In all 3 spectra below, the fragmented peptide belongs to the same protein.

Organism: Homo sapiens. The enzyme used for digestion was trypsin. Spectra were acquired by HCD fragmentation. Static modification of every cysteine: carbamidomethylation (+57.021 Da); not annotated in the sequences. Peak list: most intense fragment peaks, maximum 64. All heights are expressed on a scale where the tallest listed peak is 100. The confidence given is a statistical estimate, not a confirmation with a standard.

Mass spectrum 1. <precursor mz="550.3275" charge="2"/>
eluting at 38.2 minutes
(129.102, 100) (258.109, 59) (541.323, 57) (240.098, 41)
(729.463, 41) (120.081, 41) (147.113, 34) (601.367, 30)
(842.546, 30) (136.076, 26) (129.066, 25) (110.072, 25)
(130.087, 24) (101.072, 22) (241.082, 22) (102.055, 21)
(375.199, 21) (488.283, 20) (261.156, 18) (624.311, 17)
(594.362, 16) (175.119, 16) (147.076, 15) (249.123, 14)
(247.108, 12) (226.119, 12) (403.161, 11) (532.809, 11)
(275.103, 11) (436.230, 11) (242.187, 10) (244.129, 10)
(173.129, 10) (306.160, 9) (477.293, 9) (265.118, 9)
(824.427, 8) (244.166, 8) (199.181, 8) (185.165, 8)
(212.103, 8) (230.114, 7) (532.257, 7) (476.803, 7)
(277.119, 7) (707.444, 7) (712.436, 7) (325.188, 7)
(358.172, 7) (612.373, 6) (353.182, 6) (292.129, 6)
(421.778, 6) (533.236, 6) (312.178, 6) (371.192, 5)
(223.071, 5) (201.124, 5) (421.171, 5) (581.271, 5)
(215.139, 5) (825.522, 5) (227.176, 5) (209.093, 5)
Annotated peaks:
- 147.113: y1
- 261.156: y2
- 375.199: y3
- 488.283: y4
- 601.367: y5
- 729.463: y6
- 842.546: y7
- 421.778: y7^2
- 258.109: b2
- 371.192: b3
- 612.373: b5
- 129.102: y1-H2O
- 130.087: y1-NH3
- 244.129: y2-NH3
- 358.172: y3-NH3
- 712.436: y6-NH3
- 825.522: y7-NH3
- 477.293: y8-NH3^2
- 240.098: b2-H2O
- 241.082: b2-NH3
- 353.182: b3-H2O
- 594.362: b5-H2O
- 707.444: b6-H2O
- 102.055: a1
- 230.114: a2
- 541.323: prec-H2O^2
- 199.181: int(LL-CO)
- 227.176: int(LL)
- 242.187: int(IK)
- 101.072: Q immonium
Best candidate: EQIKLLNNK
Probability correct: 99%

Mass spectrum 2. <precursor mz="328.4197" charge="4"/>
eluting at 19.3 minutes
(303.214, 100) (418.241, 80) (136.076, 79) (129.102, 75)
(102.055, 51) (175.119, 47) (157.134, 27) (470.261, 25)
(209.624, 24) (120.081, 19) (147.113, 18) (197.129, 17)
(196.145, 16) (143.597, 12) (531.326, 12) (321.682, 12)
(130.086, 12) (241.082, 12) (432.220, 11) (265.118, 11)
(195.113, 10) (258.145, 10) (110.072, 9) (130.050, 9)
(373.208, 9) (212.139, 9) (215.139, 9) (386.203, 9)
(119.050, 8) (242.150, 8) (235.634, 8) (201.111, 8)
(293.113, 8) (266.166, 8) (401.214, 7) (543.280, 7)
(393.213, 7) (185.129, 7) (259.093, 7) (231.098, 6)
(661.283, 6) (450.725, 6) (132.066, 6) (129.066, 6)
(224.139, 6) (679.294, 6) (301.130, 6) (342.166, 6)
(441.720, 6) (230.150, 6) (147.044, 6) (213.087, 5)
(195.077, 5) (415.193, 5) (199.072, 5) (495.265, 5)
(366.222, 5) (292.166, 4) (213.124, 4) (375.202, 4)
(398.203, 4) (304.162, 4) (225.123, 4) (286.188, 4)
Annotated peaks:
- 175.119: y1
- 303.214: y2
- 418.241: y3
- 209.624: y3^2
- 531.326: y4
- 266.166: y4^2
- 230.150: b2
- 393.213: b3
- 286.188: y2-NH3
- 143.597: y2-NH3^2
- 401.214: y3-NH3
- 201.111: y3-NH3^2
- 321.682: y5-H2O^2
- 386.203: y6-H2O^2
- 450.725: y7-H2O^2
- 212.139: b2-H2O
- 213.124: b2-NH3
- 375.202: b3-H2O
- 231.098: int(EE-CO)
- 241.082: int(EE-H2O)
- 259.093: int(EE)
- 265.118: int(YE-CO)
- 292.166: int(KY)
- 293.113: int(YE)
- 102.055: E immonium
- 136.076: Y immonium
Best candidate: TKYEEEIN[Deamidated]KR
Probability correct: 98%

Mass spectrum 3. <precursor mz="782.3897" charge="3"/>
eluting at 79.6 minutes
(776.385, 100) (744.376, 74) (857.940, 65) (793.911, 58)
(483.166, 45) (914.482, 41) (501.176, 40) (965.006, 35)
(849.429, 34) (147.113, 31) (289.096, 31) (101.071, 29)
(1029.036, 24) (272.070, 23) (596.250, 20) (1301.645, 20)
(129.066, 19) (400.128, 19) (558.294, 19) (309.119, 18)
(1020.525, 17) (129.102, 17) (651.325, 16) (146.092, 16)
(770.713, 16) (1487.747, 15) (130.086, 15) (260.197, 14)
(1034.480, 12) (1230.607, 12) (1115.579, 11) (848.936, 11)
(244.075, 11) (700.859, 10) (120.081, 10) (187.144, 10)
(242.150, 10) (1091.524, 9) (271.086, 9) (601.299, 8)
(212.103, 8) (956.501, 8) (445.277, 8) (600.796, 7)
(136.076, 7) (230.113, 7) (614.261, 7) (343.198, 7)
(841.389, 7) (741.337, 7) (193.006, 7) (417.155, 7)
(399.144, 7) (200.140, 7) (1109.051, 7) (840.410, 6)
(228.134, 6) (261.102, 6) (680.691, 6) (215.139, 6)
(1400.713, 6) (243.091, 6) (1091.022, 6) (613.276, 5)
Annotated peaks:
- 147.113: y1
- 260.197: y2
- 445.277: y4
- 1115.579: y10
- 558.294: y10^2
- 1230.607: y11
- 1301.645: y12
- 651.325: y12^2
- 1400.713: y13
- 700.859: y13^2
- 1487.747: y14
- 744.376: y14^2
- 793.911: y15^2
- 857.940: y16^2
- 914.482: y17^2
- 965.006: y18^2
- 1029.036: y19^2
- 1109.051: y20^2
- 289.096: b2
- 417.155: b3
- 129.102: y1-H2O
- 130.086: y1-NH3
- 848.936: y16-H2O^2
- 849.429: y16-NH3^2
- 956.501: y18-NH3^2
- 1020.525: y19-NH3^2
- 271.086: b2-H2O
- 272.070: b2-NH3
- 399.144: b3-H2O
- 400.128: b3-NH3
- 501.176: b4-NH3
- 613.276: b5-H2O
- 614.261: b5-NH3
- 741.337: b6-H2O
- 840.410: b7-H2O
- 841.389: b7-NH3
- 1034.480: b19-H2O^2
- 1091.022: b20-H2O^2
- 101.071: a1
- 261.102: a2
- 776.385: prec-H2O^3
- 187.144: int(TL-CO)
- 200.140: int(QV-CO)
- 212.103: int(QT-H2O)
- 215.139: int(TL)
- 228.134: int(QV)
- 230.113: int(QT)
- 242.150: int(LQ)
- 343.198: int(QTL)
- 1091.524: b20-H2O^2 iso1
Best candidate: QCQTLQVSVADAEQRGENALK
Probability correct: 99%

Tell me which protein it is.
Keratin, type II cytoskeletal 4 (KRT4, P19013).

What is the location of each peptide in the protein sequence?
EQIKLLNNK (139-147), TKYEEEINKR (225-234), QCQTLQVSVADAEQRGENALK (375-395).

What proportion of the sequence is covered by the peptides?
8% of the protein: 40 of 520 residues.